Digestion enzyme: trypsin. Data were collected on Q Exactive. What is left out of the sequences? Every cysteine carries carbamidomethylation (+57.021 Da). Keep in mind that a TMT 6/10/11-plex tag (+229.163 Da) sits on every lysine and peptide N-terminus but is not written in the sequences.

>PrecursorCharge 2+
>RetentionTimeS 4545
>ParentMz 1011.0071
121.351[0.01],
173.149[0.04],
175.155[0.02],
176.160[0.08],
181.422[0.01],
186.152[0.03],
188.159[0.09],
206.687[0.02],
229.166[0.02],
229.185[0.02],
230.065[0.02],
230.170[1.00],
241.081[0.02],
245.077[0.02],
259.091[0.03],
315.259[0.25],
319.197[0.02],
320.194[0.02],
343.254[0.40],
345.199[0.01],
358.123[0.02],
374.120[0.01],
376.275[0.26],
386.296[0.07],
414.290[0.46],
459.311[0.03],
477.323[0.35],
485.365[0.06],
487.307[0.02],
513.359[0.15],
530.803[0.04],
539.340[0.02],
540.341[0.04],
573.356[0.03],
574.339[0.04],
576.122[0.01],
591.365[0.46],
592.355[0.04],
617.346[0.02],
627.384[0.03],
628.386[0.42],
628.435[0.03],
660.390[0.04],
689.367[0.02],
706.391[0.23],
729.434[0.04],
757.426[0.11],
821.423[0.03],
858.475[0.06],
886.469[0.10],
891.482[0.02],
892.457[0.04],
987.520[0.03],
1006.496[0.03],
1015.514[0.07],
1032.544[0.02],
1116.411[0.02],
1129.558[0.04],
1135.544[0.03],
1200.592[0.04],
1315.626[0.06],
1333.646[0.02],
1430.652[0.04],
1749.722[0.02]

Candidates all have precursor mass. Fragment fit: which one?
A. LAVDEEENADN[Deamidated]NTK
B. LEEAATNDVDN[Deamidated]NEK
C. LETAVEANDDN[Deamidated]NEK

A, peptide LAVDEEENADN[Deamidated]NTK. Number of matched b and y ions: 19 for A, 2 for B and 2 for C.

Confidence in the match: 0.98
Assigned peaks: 376.28 [y(1) +K]; 477.32 [y(2) +T]; 591.37 [y(3) +N]; 706.39 [y(4) +N[Deamidated]]; 821.42 [y(5) +D]; 892.46 [y(6) +A]; 1006.50 [y(7) +N]; 1135.54 [y(8) +E]; 343.25 [b(1) +L]; 414.29 [b(2) +A]; 513.36 [b(3) +V]; 628.39 [b(4) +D]; 757.43 [b(5) +E]; 886.47 [b(6) +E]; 1015.51 [b(7) +E]; 1129.56 [b(8) +N]; 1200.59 [b(9) +A]; 1315.63 [b(10) +D]; 1430.65 [b(11) +N[Deamidated]]; 459.31 [y(2)-18]; 573.36 [y(3)-18]; 574.34 [y(3)-17]; 689.37 [y(4)-17]; 315.26 [a(1)]; 386.30 [a(2)]; 485.37 [a(3)]; 729.43 [a(5)]; 858.48 [a(6)]; 987.52 [a(7)]; 241.08 [int(EE-18)]; 245.08 [int(DE)]; 259.09 [int(EE)]; 374.12 [int(DEE)]; 230.17 [whole tag]